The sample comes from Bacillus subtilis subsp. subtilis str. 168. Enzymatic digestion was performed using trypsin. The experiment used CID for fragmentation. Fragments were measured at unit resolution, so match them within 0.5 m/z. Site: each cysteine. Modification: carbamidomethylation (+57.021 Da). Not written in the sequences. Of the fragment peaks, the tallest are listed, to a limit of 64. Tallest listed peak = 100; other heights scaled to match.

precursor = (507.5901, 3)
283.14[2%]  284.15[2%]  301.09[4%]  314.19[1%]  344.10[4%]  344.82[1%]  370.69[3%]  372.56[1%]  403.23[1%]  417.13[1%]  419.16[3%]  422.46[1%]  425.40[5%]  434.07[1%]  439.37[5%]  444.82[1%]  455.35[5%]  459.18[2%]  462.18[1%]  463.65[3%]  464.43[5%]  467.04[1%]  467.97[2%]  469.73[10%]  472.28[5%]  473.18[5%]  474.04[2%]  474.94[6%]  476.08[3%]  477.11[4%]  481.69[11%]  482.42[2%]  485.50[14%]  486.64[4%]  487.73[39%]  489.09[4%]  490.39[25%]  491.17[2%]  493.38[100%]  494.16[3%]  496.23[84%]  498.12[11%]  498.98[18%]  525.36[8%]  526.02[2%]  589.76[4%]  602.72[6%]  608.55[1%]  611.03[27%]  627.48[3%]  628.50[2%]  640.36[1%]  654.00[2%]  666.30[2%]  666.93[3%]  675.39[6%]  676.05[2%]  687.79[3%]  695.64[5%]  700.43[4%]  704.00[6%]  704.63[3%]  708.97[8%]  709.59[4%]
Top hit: NGEK(+43.01)TAHLHSANAK - 0.90
Calculated mass: 1519.7492 Da
Error: -0.4 ppm
Bond coverage: 4 of 13
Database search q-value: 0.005
From protein: Thioredoxin-like protein YdbP (ydbP, P96611)
Position in protein: 79-92
Species: Bacillus subtilis
Precursor neutral mass: 1519.748 Da
Order not fixed by the main ion series: G2-E3, T5-H9, S10-K14
Fragment matches: 301.09: b3; 469.73: y13(3+); 490.39: y5; 525.36: y10(2+); 611.03: y11(2+)